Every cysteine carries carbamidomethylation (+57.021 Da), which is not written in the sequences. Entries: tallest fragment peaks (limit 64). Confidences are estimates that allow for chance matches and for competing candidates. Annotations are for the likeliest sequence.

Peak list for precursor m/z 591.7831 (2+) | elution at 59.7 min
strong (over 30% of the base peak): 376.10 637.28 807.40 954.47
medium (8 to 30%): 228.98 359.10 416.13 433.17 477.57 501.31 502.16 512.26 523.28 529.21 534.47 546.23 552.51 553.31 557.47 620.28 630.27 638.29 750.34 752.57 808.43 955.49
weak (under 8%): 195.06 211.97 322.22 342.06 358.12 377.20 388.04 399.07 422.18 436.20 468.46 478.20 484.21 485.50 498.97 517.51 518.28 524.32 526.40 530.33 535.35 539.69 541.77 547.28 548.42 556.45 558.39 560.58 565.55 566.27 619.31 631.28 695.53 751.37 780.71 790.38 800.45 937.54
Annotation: 211.97 (b2-NH3+); 228.98 (b2+); 322.22 (y2+); 358.12 (b3-H2O+); 359.10 (b3-NH3+); 376.10 (b3+); 377.20 (b3+ M+1); 416.13 (b4-NH3+); 433.17 (b4+); 436.20 (y3+); 518.28 (a5+); 523.28 (y4+); 524.32 (y4+ M+1); 529.21 (b5-NH3+); 530.33 (b5-NH3+ M+1); 546.23 (b5+); 547.28 (b5+ M+1); 619.31 (y5-H2O+); 620.28 (y5-NH3+); 637.28 (y5+); 638.29 (y5+ M+1); 750.34 (y6+); 751.37 (y6+ M+1); 790.38 (y7-NH3+); 807.40 (y7+); 808.43 (y7+ M+1); 954.47 (y8+); 955.49 (y8+ M+1)
Call: NNFGINSNFR (prob. 90%)
Modifications: none
Calculated mass: 1181.5578 Da
Precursor mass error: -5.2 ppm
Explained intensity: 66%
Bond coverage: 7 of 9

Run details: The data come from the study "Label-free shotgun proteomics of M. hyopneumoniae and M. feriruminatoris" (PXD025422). The study covers Mesomycoplasma hyopneumoniae 232 and Mycoplasma feriruminatoris. Washed cell pellets lysed in urea or SDS (FASP) buffer, reduced, alkylated, digested with Lys-C then trypsin, C18 desalted; nanoLC C18 120 min gradient on LTQ-Orbitrap Velos Pro, positive DDA top-20 CID. Conditions of this sample: strain: 232; material: cells; medium: Hayflick medium without glucose with 0.5% sodium pyruvate; time: 48 h growth. Proteins were digested with trypsin. Fragmentation was carried out by CID, with LTQ Orbitrap Velos as the instrument. Fragment m/z values are accurate only to about 0.5.